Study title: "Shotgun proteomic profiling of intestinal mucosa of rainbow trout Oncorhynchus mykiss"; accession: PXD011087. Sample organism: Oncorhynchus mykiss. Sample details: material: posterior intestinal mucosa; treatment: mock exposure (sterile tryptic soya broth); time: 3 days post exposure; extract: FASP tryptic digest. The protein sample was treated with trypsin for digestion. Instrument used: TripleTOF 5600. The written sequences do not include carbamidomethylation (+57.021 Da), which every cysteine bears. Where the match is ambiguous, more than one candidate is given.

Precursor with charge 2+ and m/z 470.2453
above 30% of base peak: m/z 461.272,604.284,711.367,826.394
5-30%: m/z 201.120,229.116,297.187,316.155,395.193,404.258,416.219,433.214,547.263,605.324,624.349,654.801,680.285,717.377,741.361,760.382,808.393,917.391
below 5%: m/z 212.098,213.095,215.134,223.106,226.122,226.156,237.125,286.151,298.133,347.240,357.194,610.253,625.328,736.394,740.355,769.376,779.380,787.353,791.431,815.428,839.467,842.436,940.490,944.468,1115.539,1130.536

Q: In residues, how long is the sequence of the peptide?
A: 9 residues.

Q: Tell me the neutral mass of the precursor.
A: 938.476 Da, from (m/z − 1.00728) × 2.

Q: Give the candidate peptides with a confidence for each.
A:
1) IDSYGGSLK (confidence 0.98)

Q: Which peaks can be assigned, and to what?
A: [(404.258, "y4"), (461.272, "y5"), (711.367, "y7"), (826.394, "y8"), (229.116, "b2"), (316.155, "b3"), (680.285, "b7"), (808.393, "y8-H2O"), (201.120, "a2")]